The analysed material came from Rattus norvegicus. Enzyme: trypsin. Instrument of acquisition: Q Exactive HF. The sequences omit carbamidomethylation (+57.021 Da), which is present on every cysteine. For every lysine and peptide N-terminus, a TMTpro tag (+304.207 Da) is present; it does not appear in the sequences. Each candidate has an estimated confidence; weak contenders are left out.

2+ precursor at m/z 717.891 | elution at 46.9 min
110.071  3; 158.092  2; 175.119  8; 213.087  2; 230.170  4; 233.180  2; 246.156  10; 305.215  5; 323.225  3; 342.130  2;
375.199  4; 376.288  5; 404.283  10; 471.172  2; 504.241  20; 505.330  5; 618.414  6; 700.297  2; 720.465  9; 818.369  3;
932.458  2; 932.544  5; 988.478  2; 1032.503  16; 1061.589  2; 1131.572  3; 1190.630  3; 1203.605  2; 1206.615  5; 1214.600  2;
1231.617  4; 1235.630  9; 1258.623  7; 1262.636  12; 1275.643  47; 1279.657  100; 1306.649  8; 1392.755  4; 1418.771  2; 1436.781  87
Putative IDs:
1) VTLTPDEEAR | 99%
Modifications: only the fixed ones; Molecular formula: C55[13C]7H104N14[15N]2O22; Calculated mass: 1433.7687 Da; Matched intensity: 18%; Bond coverage: 7 of 9; Measured neutral mass: 1433.767 Da; Order not shown by the fragments: T4-D6
Peak identities: 175.119 y1, 246.156 y2, 375.199 y3, 504.241 y4, 404.283 b1, 505.330 b2, 618.414 b3, 158.092 y1-NH3, 376.288 a1, 305.215 whole tag